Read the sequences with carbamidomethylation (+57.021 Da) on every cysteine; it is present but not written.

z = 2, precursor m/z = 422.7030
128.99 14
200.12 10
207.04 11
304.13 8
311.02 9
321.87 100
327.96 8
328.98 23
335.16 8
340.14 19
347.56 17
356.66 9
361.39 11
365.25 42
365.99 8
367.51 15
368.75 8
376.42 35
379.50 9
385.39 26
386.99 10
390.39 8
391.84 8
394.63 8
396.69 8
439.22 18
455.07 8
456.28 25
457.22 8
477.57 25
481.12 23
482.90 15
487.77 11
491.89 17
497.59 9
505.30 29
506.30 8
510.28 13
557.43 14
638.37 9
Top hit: DSHVAKMG [confident, 99%]
Modifications: none
Molecular formula: C34H57N11O12S
Calculated mass: 843.3909 Da
Intensity explained: 44%
Cleavages seen: 6 of 7
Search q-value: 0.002
Source protein: Hypoxanthine-guanine phosphoribosyltransferase (hpt1, O13917)
Position in protein: 195-202
Fragment annotation:
128.99 14 unassigned
200.12 10 unassigned
207.04 11 y2
304.13 8 unassigned
311.02 9 unassigned
321.87 100 y6^2
327.96 8 unassigned
328.98 23 unassigned
335.16 8 y3
340.14 19 b3
347.56 17 unassigned
356.66 9 unassigned
361.39 11 unassigned
365.25 42 y7^2
365.99 8 unassigned
367.51 15 unassigned
368.75 8 unassigned
376.42 35 b7-H2O^2
379.50 9 unassigned
385.39 26 unassigned
386.99 10 unassigned
390.39 8 unassigned
391.84 8 unassigned
394.63 8 unassigned
396.69 8 unassigned
439.22 18 b4
455.07 8 unassigned
456.28 25 unassigned
457.22 8 unassigned
477.57 25 unassigned
481.12 23 unassigned
482.90 15 unassigned
487.77 11 unassigned
491.89 17 unassigned
497.59 9 unassigned
505.30 29 y5
506.30 8 y5 isotope
510.28 13 b5
557.43 14 unassigned
638.37 9 b6

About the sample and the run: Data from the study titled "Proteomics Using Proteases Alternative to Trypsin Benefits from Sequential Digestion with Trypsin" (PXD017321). The sample under study is from Schizosaccharomyces pombe OY26. Recorded for this sample: strain: oy26; material: whole cell lysate; extract: in-gel digest with AspN. The digesting enzyme was Asp-N. Instrument: LTQ Orbitrap Elite (fragmentation by CID). The fragment scans are low resolution (about ±0.5 m/z).